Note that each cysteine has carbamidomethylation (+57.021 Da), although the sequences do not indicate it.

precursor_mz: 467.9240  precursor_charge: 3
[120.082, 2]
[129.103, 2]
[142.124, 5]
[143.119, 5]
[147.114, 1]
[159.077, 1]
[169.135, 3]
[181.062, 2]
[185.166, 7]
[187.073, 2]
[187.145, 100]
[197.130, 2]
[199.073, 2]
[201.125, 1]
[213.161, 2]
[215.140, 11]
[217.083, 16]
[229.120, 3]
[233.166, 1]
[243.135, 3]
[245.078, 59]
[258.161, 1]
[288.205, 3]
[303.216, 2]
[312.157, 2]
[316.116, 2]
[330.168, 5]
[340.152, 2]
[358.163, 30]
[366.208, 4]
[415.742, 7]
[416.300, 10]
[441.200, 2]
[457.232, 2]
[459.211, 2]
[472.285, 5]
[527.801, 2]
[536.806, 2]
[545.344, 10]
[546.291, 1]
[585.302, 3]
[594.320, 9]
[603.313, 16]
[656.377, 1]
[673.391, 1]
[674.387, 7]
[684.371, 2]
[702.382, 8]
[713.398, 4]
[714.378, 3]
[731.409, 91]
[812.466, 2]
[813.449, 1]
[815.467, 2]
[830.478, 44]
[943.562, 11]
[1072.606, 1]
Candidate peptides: {"TIDELVGEELRK": "99%"}
PTMs: none; Elemental formula: C60H104N16O22; Calculated mass: 1400.7511 Da; Cleavages seen: 10 of 11; Protein: DNA-directed RNA polymerase subunit beta (rpoB, Q1Q128); Residues: 387-398; Organism: Kuenenia stuttgartiensis; Order not fixed by the main ion series: T1-I2
Labelled peaks: y1-H2O (129.10) | y1 (147.11) | internal-GE-CO (159.08) | internal-LV-CO (185.17) | internal-GE (187.07) | a2 (187.15) | b2-H2O (197.13) | internal-ID-CO (201.13) | internal-LV (213.16) | b2 (215.14) | internal-DE-CO (217.08) | internal-ID (229.12) | internal-EL (243.14) | internal-DE (245.08) | y2 (303.22) | b3-H2O (312.16) | internal-GEE (316.12) | b3 (330.17) | internal-IDE-H2O (340.15) | internal-IDE (358.16) | y6^2+ (366.21) | y7^2+ (415.74) | y3 (416.30) | b4-H2O (441.20) | internal-DELV (457.23) | b4 (459.21) | y8^2+ (472.29) | y9-H2O^2+ (527.80) | y9^2+ (536.81) | y4 (545.34) | y10^2+ (594.32) | y5-H2O (656.38) | y5 (674.39) | y6-H2O (713.40) | y6-NH3 (714.38) | y6 (731.41) | y7-H2O (812.47) | y7-NH3 (813.45) | y7 (830.48) | y8 (943.56) | y9 (1072.61)

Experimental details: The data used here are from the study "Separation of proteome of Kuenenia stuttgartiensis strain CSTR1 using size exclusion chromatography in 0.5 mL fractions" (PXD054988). Sample: Candidatus Kuenenia stuttgartensis. Experimental condition: run type: fraction series; strain: CSTR1; material: cell extract; extract: size exclusion fraction F4 (0.5 mL); fraction: F4. Protein cleavage by trypsin. MS2 spectra: HCD, acquired on Orbitrap Fusion.